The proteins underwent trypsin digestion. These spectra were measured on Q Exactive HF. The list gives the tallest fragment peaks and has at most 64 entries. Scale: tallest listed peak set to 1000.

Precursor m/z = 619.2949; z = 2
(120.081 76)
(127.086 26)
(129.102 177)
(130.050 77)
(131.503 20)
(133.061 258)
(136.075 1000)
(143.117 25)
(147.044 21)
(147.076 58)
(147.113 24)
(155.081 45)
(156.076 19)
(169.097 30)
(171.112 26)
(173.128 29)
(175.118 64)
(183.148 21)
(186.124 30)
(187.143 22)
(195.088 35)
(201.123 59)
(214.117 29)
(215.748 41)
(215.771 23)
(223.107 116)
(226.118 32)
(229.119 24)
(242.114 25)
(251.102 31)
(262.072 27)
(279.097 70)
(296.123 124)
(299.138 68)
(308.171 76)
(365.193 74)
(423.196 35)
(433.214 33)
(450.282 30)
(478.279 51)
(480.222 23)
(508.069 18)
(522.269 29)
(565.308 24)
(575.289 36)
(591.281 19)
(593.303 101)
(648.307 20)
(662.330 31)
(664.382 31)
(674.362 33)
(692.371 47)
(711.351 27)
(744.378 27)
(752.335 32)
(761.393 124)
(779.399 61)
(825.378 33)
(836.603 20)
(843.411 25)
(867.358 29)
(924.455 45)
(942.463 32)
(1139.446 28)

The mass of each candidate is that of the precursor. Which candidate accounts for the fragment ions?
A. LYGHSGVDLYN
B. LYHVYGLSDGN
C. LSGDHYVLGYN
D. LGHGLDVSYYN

Answer: D

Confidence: confident, 99%
Peak annotations:
133.061 y1
296.123 y2
171.112 b2
308.171 b3
365.193 b4
478.279 b5
593.303 b6
692.371 b7
779.399 b8
942.463 b9
279.097 y2-NH3
575.289 b6-H2O
674.362 b7-H2O
761.393 b8-H2O
924.455 b9-H2O
143.117 a2
450.282 a5
565.308 a6
195.088 internal GH
201.123 internal LD-CO
223.107 internal SY-CO
229.119 internal LD
251.102 internal SY
423.196 internal HGLD
136.075 imm Y